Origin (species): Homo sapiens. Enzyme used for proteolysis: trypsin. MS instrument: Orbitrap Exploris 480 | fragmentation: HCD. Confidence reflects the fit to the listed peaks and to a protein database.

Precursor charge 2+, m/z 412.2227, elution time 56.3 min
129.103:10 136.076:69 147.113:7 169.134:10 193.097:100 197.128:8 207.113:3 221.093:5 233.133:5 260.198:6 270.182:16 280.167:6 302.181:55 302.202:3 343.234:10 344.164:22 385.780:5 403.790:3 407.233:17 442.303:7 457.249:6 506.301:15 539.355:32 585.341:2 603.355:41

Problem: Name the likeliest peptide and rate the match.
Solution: GYPVM(ox)IK
Match probability: 99%

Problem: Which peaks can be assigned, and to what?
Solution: y1 147.11 | y2 260.20 | y3 407.23 | y4 506.30 | y5 603.36 | y5++ 302.18 | b2 221.09 | y1-H2O 129.10 | y3-CH4SO 343.23 | y4-CH4SO 442.30 | y5-CH4SO 539.36 | y5-CH4SO++ 270.18 | a2 193.10 | internal PV-CO 169.13 | internal PV 197.13 | internal PVM(ox) 344.16 | internal PVM(ox)I 457.25 | imm(Y) 136.08